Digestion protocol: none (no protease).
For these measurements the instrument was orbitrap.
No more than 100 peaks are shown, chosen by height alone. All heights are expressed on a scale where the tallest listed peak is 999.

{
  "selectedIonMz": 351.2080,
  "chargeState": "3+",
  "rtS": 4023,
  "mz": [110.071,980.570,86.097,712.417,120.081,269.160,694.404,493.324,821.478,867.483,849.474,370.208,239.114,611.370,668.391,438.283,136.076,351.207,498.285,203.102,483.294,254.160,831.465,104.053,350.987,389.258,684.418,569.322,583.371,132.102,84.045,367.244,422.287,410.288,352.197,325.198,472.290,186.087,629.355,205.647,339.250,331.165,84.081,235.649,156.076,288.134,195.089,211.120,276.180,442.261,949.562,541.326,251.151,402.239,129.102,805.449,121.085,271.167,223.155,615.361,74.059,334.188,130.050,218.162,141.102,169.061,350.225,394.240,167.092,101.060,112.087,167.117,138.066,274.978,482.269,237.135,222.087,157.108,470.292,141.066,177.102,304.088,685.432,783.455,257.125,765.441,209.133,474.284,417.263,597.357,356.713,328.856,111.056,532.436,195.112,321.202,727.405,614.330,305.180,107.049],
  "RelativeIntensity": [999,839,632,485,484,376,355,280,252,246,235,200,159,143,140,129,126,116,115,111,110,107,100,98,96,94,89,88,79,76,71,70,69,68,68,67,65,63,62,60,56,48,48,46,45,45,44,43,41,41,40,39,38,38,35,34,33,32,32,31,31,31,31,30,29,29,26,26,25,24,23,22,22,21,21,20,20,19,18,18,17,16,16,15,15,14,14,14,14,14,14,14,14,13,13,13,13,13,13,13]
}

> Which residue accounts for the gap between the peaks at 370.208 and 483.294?
It works out to 113.086, which fits leucine or isoleucine (L/I) (residue mass 113.084).

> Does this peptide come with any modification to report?
No modifications to list.

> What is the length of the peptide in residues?
Residue count: 9.

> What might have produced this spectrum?
APRLMITHI
ID confidence: very high

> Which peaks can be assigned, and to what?
74.059 [Imm-T], 86.097 [Imm-L/I], 104.053 [Imm-M], 110.071 [Imm-H], 112.087 [Imm-R-NH3], 132.102 [y1], 141.102 [a2], 211.120 [internal-TH-CO], 239.114 [internal-TH], 251.151 [y2-H2O], 254.160 [internal-PR], 269.160 [y2], 325.198 [b3], 351.207 [prec+++], 352.197 [y3-H2O], 367.244 [internal-PRL], 370.208 [y3], 410.288 [a4], 438.283 [b4], 442.261 [y7++], 482.269 [y8-NH3++], 483.294 [y4], 498.285 [internal-PRLM], 541.326 [a5], 569.322 [b5], 611.370 [internal-PRLMI], 614.330 [y5], 712.417 [internal-PRLMIT], 765.441 [b7-H2O], 783.455 [b7], 980.570 [y8]

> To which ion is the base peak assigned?
Peak at m/z 110.071, assigned Imm-H: the immonium ion of histidine.

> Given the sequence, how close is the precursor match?
Calculated m/z 351.2075 implies an error of +1.3 ppm.